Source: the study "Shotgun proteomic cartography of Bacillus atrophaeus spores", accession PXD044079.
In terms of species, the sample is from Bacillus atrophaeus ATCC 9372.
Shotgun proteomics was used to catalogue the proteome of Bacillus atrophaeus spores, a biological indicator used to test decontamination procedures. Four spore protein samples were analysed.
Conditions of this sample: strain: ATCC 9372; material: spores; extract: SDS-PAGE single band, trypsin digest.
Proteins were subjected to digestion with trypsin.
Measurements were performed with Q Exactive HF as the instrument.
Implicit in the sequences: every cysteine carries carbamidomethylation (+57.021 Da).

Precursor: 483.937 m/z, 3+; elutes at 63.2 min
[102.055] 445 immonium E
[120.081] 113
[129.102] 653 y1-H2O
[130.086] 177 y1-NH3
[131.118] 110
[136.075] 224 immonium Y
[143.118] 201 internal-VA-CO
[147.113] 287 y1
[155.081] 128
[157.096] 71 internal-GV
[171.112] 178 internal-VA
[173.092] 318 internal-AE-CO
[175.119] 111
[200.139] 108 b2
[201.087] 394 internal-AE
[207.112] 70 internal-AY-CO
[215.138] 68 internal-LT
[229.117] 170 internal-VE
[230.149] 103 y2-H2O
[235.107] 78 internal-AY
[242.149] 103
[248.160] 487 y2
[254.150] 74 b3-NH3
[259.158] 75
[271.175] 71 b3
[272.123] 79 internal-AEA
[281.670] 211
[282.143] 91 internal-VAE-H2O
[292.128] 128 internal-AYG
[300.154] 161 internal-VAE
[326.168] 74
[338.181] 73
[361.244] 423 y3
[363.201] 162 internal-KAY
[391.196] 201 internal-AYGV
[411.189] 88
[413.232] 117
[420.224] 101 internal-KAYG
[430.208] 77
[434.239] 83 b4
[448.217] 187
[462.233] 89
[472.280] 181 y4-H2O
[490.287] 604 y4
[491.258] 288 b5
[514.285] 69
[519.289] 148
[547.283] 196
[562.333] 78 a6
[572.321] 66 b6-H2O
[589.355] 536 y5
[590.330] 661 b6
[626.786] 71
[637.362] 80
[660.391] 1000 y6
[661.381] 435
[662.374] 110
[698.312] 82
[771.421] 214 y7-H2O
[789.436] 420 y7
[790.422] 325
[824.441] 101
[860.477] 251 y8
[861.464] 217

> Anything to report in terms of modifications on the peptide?
Modifications to report: none.

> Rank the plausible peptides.
AKAYGVAEAVELTK, probability 0.99

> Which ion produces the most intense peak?
m/z 660.391 is identified as y6, representing the last 6 residues (AVELTK), charge 1+.

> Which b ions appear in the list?
b2, b3, b4, b5 and b6.

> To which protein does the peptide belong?
Large ribosomal subunit protein uL1 (rplA, A0ABM5M3P5), residues 18 to 31.

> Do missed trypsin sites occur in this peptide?
1, C-terminal to K2.